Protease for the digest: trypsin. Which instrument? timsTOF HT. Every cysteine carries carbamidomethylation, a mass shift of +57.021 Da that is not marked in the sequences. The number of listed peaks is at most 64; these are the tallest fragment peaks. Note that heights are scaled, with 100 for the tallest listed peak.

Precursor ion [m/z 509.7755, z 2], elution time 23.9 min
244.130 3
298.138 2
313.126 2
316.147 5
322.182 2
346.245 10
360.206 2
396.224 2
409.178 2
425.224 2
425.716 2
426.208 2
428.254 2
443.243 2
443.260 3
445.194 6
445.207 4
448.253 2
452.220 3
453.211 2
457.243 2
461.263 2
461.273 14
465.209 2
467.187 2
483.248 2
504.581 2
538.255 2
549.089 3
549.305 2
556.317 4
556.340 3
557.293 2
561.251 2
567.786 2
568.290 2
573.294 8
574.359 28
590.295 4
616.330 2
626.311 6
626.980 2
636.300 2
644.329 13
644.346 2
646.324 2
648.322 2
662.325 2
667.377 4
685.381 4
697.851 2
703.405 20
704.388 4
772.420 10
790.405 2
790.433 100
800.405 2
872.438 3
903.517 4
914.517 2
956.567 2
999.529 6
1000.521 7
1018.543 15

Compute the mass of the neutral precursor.
Mass (neutral) 1017.536 Da, computed as (m/z − 1.00728) × 2.

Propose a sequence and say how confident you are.
DLSEIDKAK
Match probability: 0.99

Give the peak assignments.
790.43 = y(7), 574.36 = y(5), 703.41 = y(6), 1018.54 = prec, 461.27 = y(4), 772.42 = y(7)-H2O, 346.25 = y(3), 445.19 = b(4), 903.52 = y(8), 244.13 = internal-DK, 872.44 = b(8), 443.26 = y(4)-H2O, 428.25 = internal-IDKA, 298.14 = b(3)-H2O

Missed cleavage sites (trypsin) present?
Cleavage was missed after K7, for a total of 1.

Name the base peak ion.
The peak at m/z 790.433 belongs to y(7), i.e. the last 7 residues (SEIDKAK), charge 1+.

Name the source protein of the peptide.
Uncharacterized protein (D1631_09590, A0A3M7LB99), residues 53 to 61.

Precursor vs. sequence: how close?
Since the calculated m/z is 509.7744, the error works out to +2.2 ppm.